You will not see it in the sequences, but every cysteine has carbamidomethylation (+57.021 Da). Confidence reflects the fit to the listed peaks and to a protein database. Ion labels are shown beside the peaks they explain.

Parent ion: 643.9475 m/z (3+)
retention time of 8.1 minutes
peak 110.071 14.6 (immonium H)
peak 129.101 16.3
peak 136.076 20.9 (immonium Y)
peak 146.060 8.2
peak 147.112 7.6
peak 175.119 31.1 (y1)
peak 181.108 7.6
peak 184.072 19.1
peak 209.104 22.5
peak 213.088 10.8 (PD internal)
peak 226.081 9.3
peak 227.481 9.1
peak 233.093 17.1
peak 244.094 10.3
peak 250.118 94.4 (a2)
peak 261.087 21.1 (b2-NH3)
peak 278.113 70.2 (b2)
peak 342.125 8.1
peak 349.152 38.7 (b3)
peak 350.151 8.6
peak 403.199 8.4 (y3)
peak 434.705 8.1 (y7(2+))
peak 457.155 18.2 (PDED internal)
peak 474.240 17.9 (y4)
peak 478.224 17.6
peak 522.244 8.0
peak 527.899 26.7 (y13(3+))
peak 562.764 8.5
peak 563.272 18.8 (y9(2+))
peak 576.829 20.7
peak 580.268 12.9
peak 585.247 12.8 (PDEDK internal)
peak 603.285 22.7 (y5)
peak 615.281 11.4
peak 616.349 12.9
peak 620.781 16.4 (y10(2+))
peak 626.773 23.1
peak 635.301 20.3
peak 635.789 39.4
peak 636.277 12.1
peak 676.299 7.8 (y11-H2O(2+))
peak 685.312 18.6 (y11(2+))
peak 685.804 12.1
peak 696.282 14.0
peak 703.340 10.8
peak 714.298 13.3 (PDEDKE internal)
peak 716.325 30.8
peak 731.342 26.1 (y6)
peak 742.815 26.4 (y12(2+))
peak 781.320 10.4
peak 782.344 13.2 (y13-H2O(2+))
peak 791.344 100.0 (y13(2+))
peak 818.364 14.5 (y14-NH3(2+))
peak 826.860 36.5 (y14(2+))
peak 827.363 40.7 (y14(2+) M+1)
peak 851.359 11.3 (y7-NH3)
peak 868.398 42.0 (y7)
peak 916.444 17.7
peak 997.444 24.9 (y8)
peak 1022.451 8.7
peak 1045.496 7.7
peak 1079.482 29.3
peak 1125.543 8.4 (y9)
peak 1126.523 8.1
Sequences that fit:
1) NYAPDEDKEHQEANNR (very high)
PTMs: none
Chemical formula: C78H116N26O32
Calculated mass: 1928.8249 Da
Matched intensity: 63%
Cleavages seen: 13 of 15
Protein's organism: Bos taurus
Measured neutral mass: 1928.821 Da
Residues whose order the peaks leave open: N1-Y2

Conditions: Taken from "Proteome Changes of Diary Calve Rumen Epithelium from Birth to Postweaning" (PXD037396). Sample organism: Bos taurus. Sample details: strain: Holstein; material: rumen epithelium. Protein digestion was performed with trypsin. The instrument in this experiment was Q Exactive HF; ions were fragmented by HCD.